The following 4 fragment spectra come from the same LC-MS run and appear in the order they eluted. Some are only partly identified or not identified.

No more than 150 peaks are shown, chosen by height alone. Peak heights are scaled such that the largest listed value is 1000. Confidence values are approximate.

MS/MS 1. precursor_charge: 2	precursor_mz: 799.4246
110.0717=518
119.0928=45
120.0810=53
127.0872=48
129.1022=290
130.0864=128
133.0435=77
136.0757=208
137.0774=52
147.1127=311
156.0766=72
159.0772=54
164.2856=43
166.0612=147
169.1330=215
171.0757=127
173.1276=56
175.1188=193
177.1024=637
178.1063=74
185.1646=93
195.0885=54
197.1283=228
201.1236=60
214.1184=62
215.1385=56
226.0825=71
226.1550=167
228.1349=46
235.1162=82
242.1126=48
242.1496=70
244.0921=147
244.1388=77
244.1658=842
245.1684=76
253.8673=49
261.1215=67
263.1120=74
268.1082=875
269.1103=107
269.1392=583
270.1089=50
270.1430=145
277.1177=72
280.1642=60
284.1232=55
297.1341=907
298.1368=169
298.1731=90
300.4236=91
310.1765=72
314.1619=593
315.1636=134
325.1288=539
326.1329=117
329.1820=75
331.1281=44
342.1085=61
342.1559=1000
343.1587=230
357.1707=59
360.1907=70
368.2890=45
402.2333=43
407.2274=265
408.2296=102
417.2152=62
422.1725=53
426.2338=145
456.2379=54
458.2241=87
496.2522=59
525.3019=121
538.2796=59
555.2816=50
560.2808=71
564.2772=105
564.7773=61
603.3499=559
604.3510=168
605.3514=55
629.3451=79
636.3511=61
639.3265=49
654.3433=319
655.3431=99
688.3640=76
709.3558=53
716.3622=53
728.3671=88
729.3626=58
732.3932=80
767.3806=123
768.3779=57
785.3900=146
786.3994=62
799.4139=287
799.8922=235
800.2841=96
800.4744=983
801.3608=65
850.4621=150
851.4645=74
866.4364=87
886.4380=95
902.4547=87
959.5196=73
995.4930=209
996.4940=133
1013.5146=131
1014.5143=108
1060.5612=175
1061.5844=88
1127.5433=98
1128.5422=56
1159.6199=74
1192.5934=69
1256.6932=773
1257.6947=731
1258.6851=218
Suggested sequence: (cam)-FHPVTGAVEPVYPK, 0.70; else other, 0.30
Precursor neutral mass: 1596.835 Da
Annotated peaks: imm(H) (110.0717) | imm(F) (120.0810) | y1-H2O (129.1022) | y1-NH3 (130.0864) | imm(Y) (136.0757) | imm(Y)+i (137.0774) | y1 (147.1127) | internal-TG (159.0772) | internal-PV-CO (169.1330) | internal-VT-CO (173.1276) | a1 (177.1024) | a1+i (178.1063) | internal-PV (197.1283) | internal-VT (201.1236) | y2-H2O (226.1550) | internal-GAV (228.1349) | y2 (244.1658) | y2+i (245.1684) | internal-YP (261.1215) | a2 (314.1619) | a2+i (315.1636) | internal-VTGA (329.1820) | b2 (342.1559) | b2+i (343.1587) | internal-PVY (360.1907) | y3 (407.2274) | y3+i (408.2296) | internal-PVTGA (426.2338) | internal-PVTGAV (525.3019) | b4 (538.2796) | y5 (603.3499) | y5+i (604.3510) | y5+2i (605.3514) | b5 (639.3265) | y13-H2O^2 (688.3640) | y6 (732.3932) | b7 (767.3806) | b7+i (768.3779) | b8 (866.4364) | y9 (959.5196) | b9 (995.4930) | b9+i (996.4940) | y10 (1060.5612) | y11 (1159.6199) | y12 (1256.6932) | y12+i (1257.6947)

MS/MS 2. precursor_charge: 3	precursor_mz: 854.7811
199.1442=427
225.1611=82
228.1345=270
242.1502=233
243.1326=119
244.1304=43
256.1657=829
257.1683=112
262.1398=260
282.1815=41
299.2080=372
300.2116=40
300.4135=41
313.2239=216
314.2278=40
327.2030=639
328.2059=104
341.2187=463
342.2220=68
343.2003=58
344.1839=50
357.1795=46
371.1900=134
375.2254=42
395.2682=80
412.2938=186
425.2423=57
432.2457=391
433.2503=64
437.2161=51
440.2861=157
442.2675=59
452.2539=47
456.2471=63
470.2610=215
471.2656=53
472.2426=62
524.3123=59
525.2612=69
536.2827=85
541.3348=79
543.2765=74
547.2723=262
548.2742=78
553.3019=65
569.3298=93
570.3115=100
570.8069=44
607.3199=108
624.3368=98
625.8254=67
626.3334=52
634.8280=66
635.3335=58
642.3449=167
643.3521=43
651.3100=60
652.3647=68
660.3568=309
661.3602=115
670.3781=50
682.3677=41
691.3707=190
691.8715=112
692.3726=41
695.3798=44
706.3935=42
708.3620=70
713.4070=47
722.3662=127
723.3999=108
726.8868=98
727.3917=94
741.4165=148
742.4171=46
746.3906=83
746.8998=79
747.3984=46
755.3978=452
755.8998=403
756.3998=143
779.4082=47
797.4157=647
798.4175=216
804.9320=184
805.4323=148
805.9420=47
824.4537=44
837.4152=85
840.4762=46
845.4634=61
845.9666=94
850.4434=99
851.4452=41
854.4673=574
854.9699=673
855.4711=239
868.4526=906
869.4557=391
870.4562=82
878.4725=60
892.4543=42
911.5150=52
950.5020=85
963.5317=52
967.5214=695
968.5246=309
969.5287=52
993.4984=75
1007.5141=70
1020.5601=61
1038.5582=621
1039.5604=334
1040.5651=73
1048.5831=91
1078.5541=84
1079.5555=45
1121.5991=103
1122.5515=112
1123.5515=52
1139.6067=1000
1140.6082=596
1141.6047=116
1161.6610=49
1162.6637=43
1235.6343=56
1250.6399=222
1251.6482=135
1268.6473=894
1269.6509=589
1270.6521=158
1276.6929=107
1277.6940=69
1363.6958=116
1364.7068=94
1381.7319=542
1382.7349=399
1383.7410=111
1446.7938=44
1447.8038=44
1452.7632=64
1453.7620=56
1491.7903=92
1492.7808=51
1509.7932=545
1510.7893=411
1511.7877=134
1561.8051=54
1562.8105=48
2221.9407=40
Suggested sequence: not identified
Precursor neutral mass: 2561.321 Da

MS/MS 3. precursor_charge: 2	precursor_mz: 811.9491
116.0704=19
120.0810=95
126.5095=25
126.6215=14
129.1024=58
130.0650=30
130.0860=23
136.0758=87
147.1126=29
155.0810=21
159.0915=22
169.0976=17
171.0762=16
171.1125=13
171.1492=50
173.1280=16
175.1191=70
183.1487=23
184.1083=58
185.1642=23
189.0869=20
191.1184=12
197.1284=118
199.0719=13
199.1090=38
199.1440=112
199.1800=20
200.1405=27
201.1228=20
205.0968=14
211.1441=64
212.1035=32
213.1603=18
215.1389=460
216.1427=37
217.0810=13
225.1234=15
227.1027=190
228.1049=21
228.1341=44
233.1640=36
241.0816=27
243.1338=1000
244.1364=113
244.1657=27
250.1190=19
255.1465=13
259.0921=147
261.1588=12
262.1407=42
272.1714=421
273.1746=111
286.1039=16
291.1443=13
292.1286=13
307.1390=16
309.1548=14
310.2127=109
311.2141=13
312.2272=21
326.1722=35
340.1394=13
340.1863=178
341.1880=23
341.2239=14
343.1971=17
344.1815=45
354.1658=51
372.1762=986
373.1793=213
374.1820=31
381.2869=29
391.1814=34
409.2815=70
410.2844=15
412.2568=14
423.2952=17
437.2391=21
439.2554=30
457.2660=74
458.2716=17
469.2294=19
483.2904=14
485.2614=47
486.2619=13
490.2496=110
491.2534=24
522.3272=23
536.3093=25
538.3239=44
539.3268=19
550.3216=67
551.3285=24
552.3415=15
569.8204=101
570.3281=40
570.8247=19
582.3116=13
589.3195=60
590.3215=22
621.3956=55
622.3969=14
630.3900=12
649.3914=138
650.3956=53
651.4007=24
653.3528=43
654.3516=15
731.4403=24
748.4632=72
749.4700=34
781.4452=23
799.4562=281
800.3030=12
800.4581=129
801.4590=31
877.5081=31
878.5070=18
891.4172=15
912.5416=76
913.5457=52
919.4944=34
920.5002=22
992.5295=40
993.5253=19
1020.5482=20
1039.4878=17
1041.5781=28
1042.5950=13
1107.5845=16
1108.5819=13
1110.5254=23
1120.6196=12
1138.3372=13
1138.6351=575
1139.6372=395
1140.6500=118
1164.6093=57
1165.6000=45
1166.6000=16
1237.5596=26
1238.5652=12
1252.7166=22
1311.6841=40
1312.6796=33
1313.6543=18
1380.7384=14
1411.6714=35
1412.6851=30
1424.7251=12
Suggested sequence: no reliable match
Precursor neutral mass: 1621.884 Da

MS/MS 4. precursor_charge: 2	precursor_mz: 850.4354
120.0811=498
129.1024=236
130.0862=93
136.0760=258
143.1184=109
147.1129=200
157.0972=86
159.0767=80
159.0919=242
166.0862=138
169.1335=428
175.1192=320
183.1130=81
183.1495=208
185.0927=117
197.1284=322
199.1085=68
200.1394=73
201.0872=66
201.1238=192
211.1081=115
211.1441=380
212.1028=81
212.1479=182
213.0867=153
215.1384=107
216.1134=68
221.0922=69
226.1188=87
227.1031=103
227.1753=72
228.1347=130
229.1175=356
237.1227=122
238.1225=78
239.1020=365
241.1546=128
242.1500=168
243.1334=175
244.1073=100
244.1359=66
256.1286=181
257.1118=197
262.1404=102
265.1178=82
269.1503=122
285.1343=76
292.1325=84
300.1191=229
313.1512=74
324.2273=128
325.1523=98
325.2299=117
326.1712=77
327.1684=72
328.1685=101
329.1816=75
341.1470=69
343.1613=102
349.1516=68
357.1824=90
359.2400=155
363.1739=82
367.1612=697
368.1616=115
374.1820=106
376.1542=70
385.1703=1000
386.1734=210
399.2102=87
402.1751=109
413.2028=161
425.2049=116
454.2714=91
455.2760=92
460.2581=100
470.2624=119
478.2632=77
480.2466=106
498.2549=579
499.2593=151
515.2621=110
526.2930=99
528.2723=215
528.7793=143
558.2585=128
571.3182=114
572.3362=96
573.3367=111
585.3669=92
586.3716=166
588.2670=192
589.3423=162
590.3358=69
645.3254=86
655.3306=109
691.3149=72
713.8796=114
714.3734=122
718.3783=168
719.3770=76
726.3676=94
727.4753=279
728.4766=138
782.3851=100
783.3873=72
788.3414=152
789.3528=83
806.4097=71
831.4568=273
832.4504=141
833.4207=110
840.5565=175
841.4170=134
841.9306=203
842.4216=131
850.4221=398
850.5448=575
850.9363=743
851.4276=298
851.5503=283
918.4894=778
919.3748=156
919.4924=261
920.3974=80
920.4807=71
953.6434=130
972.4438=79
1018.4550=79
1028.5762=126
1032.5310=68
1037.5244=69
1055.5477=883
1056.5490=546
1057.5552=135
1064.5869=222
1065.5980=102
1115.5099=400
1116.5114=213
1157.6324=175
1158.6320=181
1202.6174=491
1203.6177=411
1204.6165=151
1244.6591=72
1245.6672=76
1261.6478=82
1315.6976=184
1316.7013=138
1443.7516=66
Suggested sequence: (+26)-ETQLFHSLETELAR, 0.85; else other, 0.15
PTMs: an acetaldehyde adduct on the N-terminus
Precursor neutral mass: 1698.856 Da
Annotated peaks: imm(F) (120.0811) | y1 (175.1192) | internal-SL-H2O (183.1130) | internal-SL (201.1238) | internal-LE-CO (215.1384) | a2 (229.1175) | b2-H2O (239.1020) | internal-QL (242.1500) | internal-LE (243.1334) | internal-LE+i (244.1359) | b2 (257.1118) | internal-FH (285.1343) | y3 (359.2400) | b3-H2O (367.1612) | b3-H2O+i (368.1616) | b3 (385.1703) | b3+i (386.1734) | a4 (470.2624) | b4-H2O (480.2466) | b4 (498.2549) | b4+i (499.2593) | y9^2 (528.2723) | y5-H2O (571.3182) | b5 (645.3254) | y6 (718.3783) | y6+i (719.3770) | b6 (782.3851) | b6+i (783.3873) | y7 (831.4568) | precursor-NH3^2 (841.9306) | y8 (918.4894) | y8+i (919.4924) | y9-H2O (1037.5244) | y9 (1055.5477) | y9+i (1056.5490) | y9+2i (1057.5552) | y10 (1202.6174) | y10+i (1203.6177) | y10+2i (1204.6165) | y11 (1315.6976) | y11+i (1316.7013) | y12 (1443.7516)

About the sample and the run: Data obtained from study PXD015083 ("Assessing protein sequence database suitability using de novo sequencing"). The study evaluates automated de novo peptide sequencing as a way to judge whether tandem mass spectra contain peptide spectra and whether a protein sequence database suits a sample from unsequenced species or mixed communities. Various samples were analysed, including human cells, nematodes, insects, cave bear bone, fish hydrogel and glacial silt; this run is the ampullae of Lorenzini hydrogel from a little skate. Enzymatic digestion was performed using trypsin. Which fragmentation method? HCD.